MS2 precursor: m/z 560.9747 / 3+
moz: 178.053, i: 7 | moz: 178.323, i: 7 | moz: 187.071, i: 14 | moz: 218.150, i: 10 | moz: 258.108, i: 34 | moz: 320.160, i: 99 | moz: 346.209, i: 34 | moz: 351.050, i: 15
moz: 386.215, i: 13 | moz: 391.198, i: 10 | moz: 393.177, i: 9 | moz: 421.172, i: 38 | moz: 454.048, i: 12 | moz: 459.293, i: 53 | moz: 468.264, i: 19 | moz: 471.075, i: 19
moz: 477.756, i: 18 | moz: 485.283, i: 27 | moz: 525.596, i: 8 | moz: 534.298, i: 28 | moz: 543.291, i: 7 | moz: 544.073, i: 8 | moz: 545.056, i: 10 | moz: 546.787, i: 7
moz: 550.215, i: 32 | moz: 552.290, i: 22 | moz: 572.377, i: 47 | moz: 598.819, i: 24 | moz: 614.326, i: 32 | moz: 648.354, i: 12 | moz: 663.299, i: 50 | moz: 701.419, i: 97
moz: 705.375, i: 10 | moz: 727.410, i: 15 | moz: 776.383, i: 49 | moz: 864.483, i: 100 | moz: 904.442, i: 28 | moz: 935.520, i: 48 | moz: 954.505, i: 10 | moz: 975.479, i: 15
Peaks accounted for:
386.215	y3 +NPR
485.283	y4 +V
614.326	y5 +E
727.410	y6 +L
954.505	b9
477.756	b9++
534.298	b10++ +L
598.819	b11++ +E
648.354	b12++ +V
705.375	b13++ +N
Top hit: VIAHDGVYVLEVNPR [75%]
Observed mass: 1679.902 Da

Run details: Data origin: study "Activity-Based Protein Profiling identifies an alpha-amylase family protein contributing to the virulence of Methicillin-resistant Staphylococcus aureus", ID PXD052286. The sample derives from Staphylococcus aureus. Sample conditions: strain: USA300 JE2; material: cells; medium: tryptic soy agar with 100 mM MgCl2; time: 24 h growth; extract: streptavidin enrichment of probe-labelled proteins. The sample was digested using trypsin. The peptide ions were fragmented by CID; the mass spectrometer was LTQ Orbitrap.